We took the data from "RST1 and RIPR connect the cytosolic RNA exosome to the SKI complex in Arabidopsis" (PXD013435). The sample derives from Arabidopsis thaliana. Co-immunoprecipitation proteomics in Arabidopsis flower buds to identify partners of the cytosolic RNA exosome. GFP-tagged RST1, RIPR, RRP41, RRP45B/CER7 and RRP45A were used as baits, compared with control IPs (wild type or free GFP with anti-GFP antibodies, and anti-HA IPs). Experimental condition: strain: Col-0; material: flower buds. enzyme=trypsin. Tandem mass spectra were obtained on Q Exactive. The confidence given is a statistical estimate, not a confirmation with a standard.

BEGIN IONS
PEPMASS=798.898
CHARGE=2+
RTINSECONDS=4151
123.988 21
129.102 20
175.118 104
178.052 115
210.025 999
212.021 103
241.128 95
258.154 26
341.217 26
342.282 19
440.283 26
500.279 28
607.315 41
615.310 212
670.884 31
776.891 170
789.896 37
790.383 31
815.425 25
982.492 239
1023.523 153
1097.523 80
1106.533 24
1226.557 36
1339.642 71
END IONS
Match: TRLEDSIYQNTTR
Match confidence: 90%
Modifications: none; Monoisotopic mass: 1595.7903 Da; Share of listed intensity explained: 37%; Order not fixed by the main ion series: T1-R2, S6-I7, Y8-Q9, N10-T12
Fragment annotation:
- y1, 175.118
- y8, 982.492
- y9, 1097.523
- y10, 1226.557
- y11, 1339.642
- b2, 258.154
- b4, 500.279
- b5, 615.310
- b7, 815.425
- b9, 1106.533
- b2-17, 241.128
- parent-18^2+, 789.896
- parent-17^2+, 790.383